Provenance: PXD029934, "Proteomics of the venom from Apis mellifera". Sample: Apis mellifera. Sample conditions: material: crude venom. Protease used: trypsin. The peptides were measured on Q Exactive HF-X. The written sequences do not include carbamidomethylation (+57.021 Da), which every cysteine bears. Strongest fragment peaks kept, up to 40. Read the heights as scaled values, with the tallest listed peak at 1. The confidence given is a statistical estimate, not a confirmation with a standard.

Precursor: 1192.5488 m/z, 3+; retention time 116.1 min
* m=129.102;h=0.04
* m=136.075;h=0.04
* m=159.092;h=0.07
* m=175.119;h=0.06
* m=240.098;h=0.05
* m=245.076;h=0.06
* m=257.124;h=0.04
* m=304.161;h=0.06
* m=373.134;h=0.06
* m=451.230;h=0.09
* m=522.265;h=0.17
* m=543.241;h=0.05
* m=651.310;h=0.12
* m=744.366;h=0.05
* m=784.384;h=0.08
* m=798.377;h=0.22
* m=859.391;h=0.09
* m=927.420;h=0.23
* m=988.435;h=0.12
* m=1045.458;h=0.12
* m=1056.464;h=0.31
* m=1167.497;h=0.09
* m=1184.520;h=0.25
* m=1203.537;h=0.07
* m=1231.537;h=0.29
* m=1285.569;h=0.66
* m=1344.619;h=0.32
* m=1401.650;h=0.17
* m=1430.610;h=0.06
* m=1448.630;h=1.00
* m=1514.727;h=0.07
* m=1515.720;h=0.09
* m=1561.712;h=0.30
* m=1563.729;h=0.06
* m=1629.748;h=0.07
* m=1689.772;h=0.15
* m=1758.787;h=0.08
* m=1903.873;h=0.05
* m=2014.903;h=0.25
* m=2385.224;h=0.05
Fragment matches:
- 175.119: y1
- 304.161: y2
- 451.230: y3
- 522.265: y4
- 651.310: y5
- 798.377: y6
- 927.420: y7
- 1056.464: y8
- 1184.520: y9
- 1285.569: y10
- 1448.630: y11
- 1561.712: y12
- 1689.772: y13
- 744.366: b6
- 859.391: b7
- 988.435: b8
- 1045.458: b9
- 1231.537: b10
- 1344.619: b11
- 1401.650: b12
- 1514.727: b13
- 1629.748: b14
- 1758.787: b15
- 2014.903: b17
- 1167.497: y9-NH3
- 1430.610: y11-H2O
- 1203.537: a10
- 245.076: int DE
- 257.124: int QQ
- 373.134: int QDE
- 136.075: imm. Y
- 159.092: imm. W
- 1515.720: b13 13C
Rank 1: KPDFQQDEGWLGLDEQQIYTQEEFEAFER, near certain
Chemical formula: C160H227N39O55 | Precursor error: +2.3 ppm | Matched intensity: 94% | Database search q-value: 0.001 | Protein: Nucleobindin-2 (LOC408600, A0A7M7III5) | Location: 314-342 | Protein's organism: Apis mellifera | Neutral mass: 3574.625 Da